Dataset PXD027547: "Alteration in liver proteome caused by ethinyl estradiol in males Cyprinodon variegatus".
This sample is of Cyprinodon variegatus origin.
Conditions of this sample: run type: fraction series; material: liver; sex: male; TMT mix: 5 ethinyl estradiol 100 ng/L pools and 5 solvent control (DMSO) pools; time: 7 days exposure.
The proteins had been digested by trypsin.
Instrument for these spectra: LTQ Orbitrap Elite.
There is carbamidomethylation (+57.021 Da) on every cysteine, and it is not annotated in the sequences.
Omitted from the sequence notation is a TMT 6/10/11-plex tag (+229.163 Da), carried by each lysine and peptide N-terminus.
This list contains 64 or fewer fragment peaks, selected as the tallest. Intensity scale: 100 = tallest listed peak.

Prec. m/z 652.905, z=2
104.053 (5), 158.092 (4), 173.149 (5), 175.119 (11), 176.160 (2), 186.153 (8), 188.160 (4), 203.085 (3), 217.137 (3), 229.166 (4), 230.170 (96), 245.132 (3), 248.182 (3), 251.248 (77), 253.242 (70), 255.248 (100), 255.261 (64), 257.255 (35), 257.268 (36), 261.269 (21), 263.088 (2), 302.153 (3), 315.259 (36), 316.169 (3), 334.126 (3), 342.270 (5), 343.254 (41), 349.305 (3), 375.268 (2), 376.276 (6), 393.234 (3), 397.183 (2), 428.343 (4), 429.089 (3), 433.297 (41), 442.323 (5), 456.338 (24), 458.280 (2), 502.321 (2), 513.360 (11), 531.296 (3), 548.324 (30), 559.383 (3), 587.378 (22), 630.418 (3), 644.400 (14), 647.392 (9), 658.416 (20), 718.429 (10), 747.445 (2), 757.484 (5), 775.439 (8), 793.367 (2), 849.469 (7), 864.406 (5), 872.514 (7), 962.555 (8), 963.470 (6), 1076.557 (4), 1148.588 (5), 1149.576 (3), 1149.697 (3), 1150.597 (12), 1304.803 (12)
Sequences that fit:
* ILMAVN[+0.9840]GK (prob. 99%)
Modifications: deamidation on N6; Elemental formula: C53[13C]8H107N11[15N]2O15S; Bond coverage: 7 of 7; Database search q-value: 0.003
Interpreted peaks:
mz,ion
230.170,whole tag
433.297,y2+
343.254,b1+
315.259,a1+
548.324,y3+
456.338,b2+
587.378,b3+
658.416,b4+
1304.803,p+
718.429,y5+
647.392,y4+
962.555,y7+
872.514,b6+
849.469,y6+
376.276,y1+
104.053,immonium M
757.484,b5+
428.343,a2+
302.153,int MAV
559.383,a3+
316.169,int LMA
531.296,y3-NH3+
630.418,a4+